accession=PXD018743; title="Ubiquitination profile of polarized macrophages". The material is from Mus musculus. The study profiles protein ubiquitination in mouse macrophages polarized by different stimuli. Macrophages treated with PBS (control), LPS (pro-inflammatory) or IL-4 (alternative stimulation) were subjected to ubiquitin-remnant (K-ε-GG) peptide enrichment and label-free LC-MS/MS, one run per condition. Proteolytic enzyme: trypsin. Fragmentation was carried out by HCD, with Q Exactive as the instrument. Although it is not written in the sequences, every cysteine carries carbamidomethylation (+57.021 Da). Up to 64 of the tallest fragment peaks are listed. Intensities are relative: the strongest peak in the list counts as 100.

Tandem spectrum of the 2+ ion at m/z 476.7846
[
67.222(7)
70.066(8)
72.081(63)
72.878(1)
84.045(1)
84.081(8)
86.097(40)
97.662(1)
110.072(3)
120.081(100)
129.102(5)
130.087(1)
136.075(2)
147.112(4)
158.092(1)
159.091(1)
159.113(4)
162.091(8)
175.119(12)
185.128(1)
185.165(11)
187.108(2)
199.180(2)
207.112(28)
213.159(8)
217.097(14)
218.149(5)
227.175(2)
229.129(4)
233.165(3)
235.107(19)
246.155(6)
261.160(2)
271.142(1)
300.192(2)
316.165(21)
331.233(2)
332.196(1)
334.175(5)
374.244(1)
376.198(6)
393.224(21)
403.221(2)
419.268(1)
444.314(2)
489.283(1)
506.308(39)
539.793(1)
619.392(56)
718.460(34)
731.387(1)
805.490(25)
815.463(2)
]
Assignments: 72.081 [immonium V]; 86.097 [immonium L/I]; 120.081 [immonium F]; 158.092 [y1-NH3+]; 159.113 [int SV-CO]; 175.119 [y1+]; 185.165 [int VL-CO]; 187.108 [int SV]; 199.180 [int LL-CO]; 207.112 [a2+]; 213.159 [int VL]; 217.097 [b2-H2O+]; 227.175 [int LL]; 229.129 [y2-NH3+]; 233.165 [int LF-CO]; 235.107 [b2+]; 246.155 [y2+]; 261.160 [int LF]; 300.192 [int SVL]; 316.165 [b3-H2O+]; 332.196 [int LFA]; 334.175 [b3+]; 374.244 [int LLF]; 376.198 [y3-NH3+]; 393.224 [y3+]; 489.283 [y4-NH3+]; 506.308 [y4+]; 619.392 [y5+]; 718.460 [y6+]; 805.490 [y7+]
Peptide call: FSVLLFAR
Confidence in the match: firm, 99%
Modifications: none
Theoretical neutral mass: 951.5542 Da
Intensity explained: 89%
Neutral mass: 951.555 Da
Termini: one end was not made by the enzyme
Order not fixed by the main ion series: none